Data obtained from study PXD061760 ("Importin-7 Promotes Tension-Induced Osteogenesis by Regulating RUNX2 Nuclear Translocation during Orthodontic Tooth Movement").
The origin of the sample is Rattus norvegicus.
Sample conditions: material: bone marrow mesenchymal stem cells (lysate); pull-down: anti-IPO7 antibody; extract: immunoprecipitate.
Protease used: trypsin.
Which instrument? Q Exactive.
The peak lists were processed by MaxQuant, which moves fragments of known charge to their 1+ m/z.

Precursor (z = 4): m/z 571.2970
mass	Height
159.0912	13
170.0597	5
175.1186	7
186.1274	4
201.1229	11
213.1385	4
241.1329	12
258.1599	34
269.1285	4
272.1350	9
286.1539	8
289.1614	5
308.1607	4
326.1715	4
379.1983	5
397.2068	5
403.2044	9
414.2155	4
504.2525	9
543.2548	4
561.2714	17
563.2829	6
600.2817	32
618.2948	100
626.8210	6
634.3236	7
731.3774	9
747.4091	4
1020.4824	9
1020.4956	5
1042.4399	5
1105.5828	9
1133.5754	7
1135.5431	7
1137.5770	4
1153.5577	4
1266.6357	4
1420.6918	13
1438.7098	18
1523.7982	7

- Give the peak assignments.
  y1 175.1186, y2 289.1614, y3 403.2044, y4 504.2525, y5 561.2714, y6 618.2948, y7 731.3774, b2 286.1539, b3 414.2155, b4 543.2548, b8 1020.4956, b9 1133.5754, b12 1438.7098, y2-NH3 272.1350, y6-H2O 600.2817, b12-H2O 1420.6918, a2 258.1599, a9 1105.5828, W immonium 159.0912

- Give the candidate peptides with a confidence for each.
  WVQEKPDHLFTGLIGGTNNR, probability 99%

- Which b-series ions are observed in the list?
  b2, b3, b4, b8, b9 and b12.